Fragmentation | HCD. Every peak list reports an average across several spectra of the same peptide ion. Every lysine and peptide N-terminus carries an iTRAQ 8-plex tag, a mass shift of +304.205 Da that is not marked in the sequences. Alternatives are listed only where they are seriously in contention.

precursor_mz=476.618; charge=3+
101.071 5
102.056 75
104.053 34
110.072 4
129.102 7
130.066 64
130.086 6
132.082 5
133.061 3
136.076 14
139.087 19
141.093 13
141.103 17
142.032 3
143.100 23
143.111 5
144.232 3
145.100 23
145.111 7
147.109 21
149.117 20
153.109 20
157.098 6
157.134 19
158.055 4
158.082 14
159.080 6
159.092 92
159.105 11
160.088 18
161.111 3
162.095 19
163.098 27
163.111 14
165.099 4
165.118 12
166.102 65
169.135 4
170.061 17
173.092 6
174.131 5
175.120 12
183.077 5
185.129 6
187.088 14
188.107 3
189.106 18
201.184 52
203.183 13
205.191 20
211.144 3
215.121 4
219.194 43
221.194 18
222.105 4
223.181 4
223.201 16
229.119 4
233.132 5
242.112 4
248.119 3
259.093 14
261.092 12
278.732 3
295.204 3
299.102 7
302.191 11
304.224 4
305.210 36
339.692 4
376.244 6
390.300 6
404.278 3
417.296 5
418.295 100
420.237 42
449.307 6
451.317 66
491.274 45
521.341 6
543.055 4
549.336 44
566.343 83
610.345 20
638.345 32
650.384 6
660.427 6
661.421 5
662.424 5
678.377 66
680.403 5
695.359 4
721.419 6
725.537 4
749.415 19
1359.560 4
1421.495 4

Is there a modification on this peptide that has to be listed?
No modification to report.

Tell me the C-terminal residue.
It is lysine (K).

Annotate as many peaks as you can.
451.317 y1 +K | 566.343 y2 +D | 418.295 b1 +L | 549.336 b2 +M | 678.377 b3 +E | 749.415 b4 +A | 661.421 y3-H2O | 390.300 a1 | 521.341 a2 | 650.384 a3 | 721.419 a4 | 102.056 Imm-E | 104.053 Imm-M | 305.210 intact tag

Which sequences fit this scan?
LMEALDK
Posterior probability: 0.99
Alternative assignments: nothing close

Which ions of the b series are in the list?
b1, b2, b3 and b4.

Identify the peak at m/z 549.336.
m/z 549.336 is labelled b2, which refers to the first 2 residues (LM), charge 1+.